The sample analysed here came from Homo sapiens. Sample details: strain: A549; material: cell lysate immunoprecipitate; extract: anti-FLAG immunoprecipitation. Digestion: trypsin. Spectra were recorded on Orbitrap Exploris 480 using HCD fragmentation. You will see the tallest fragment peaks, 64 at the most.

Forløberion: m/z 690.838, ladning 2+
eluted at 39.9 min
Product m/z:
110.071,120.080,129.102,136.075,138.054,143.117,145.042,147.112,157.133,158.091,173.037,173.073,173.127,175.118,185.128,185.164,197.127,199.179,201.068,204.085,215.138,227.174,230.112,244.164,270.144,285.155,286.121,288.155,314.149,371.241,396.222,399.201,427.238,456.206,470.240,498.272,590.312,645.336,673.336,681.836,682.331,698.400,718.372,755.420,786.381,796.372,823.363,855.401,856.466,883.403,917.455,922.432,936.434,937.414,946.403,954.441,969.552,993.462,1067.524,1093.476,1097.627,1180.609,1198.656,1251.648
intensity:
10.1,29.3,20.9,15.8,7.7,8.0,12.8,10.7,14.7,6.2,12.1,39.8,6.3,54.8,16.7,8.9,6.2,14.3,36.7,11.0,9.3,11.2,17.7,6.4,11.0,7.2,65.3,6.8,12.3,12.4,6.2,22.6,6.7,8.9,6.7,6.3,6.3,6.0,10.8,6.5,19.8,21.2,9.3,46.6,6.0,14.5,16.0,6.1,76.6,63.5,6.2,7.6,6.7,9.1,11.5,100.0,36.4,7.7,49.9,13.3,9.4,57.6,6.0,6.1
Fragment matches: no assignments
Best hit: unknown